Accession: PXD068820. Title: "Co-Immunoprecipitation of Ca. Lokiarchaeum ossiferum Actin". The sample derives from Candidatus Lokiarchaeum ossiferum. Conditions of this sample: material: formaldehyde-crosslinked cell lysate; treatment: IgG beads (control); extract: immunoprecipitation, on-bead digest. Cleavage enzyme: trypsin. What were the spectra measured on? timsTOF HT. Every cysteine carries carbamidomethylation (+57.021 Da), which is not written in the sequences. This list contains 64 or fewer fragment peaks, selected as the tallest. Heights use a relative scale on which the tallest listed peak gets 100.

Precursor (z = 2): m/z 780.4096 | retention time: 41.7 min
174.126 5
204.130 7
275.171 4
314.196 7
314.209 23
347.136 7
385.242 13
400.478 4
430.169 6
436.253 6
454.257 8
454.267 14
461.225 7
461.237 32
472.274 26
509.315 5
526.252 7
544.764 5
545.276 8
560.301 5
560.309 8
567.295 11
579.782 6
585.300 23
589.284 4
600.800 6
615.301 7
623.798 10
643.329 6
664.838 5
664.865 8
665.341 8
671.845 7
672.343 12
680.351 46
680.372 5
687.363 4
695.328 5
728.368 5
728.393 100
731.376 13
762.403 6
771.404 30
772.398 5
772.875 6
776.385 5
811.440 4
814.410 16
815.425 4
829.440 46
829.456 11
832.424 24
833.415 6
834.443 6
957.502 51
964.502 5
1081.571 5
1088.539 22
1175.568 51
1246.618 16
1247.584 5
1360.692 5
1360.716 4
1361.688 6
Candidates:
1. SILASMQTPAVGEAGK (99%)
Calculated monoisotopic mass: 1558.8025 Da
Matched intensity: 73%
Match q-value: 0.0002
Protein match: 4Fe-4S ferredoxin-type domain-containing protein (NEF87_002290, A0ABY6HR70)
Residues: 17-32
Neutral mass: 1558.805 Da
Order not shown by the fragments: S1-I2, P9-A10, G12-E13, A14-K16
Assignments:
y3 275.171
y5 461.237
y6 560.301
y8 728.393
y9 829.440
y10 957.502
y11 1088.539
y11^2 544.764
y12 1175.568
y13 1246.618
y13^2 623.798
y14^2 680.351
b3 314.209
b4 385.242
b5 472.274
b7 731.376
b8 832.424
y9-H2O 811.440
y12-NH3^2 579.782
y13-NH3^2 615.301
y14-NH3^2 671.845
y15-NH3^2 728.368
b5-H2O 454.267
b6-H2O 585.300
b8-H2O 814.410
b11-H2O 1081.571
precursor-H2O^2 771.404
int. SMQ 347.136